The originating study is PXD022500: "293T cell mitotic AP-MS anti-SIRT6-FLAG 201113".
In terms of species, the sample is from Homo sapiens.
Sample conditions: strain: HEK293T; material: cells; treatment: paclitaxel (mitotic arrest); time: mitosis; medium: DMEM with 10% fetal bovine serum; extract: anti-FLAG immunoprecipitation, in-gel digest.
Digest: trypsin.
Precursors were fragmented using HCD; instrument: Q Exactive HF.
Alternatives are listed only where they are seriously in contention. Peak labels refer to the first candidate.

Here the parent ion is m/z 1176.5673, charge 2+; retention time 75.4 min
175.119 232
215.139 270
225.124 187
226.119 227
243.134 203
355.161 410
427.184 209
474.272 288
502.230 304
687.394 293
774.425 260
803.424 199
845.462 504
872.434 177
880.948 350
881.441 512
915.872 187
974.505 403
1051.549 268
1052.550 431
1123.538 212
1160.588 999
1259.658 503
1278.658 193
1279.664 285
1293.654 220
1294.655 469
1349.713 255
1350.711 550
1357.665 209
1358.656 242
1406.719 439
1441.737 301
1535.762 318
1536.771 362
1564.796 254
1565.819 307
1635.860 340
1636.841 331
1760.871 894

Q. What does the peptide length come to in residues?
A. 19 residues.

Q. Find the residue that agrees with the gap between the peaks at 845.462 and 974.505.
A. The two peaks differ by 129.043; this matches glutamate (E), residue mass 129.043.

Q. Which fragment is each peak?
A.
175.119	y1
687.394	y5
774.425	y6
845.462	y7
974.505	y8
1160.588	y9
1259.658	y10
1406.719	y11
1535.762	y12
1760.871	y14
880.948	y14²⁺
243.134	b2
872.434	y14-NH3²⁺
225.124	b2-H2O
427.184	b4-H2O
215.139	a2
226.119	internal PQ
355.161	internal PQE
502.230	internal FPQE
1536.771	y12+i

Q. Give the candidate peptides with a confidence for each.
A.
1. ELSDFPQEFVWEASHYLVR - near certain, 99%

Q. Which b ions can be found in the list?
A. b2.